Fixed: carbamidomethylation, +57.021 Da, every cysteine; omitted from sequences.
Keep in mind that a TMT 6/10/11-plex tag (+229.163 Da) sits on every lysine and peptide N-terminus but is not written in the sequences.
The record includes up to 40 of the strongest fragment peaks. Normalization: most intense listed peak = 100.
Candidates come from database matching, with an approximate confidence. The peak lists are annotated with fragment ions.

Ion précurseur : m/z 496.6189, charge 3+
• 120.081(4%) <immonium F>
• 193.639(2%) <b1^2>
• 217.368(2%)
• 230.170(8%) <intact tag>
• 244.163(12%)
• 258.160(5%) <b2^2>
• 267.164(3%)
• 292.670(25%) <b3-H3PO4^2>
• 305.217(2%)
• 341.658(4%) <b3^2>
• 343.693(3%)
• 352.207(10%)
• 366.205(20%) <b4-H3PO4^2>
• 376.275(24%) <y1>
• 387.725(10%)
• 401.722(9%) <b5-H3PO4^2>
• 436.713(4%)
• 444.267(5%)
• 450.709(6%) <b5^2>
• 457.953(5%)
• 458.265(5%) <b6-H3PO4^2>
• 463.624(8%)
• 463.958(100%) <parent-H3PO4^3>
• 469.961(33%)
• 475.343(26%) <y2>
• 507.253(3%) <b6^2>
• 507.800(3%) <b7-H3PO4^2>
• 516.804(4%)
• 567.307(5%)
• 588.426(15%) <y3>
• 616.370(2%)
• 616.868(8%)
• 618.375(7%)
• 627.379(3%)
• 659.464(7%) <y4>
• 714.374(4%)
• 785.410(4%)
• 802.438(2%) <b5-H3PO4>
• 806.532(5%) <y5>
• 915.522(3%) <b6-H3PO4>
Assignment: RES[Phospho]FALVK, very high
Formula: C59[13C]8H113N14[15N]2O19P
Calculated mass: 1486.8315 Da
Error: +2.3 ppm
Bond coverage: 7 of 7
From protein: Protein phosphatase Slingshot homolog 1 (si:ch211-203d1.3, A0A8M9PUK7)
Residues: 29-36
Neutral mass: 1486.835 Da
Order taken from the database: none

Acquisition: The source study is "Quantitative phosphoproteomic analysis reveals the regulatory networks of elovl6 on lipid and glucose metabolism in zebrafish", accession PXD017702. The biological material was derived from Danio rerio. Sample details: material: liver; extract: IMAC phosphopeptide enrichment; tmt mix: wild type and elovl6 knockout livers. For digestion, trypsin was used. Fragmentation: HCD; instrument: Q Exactive Plus.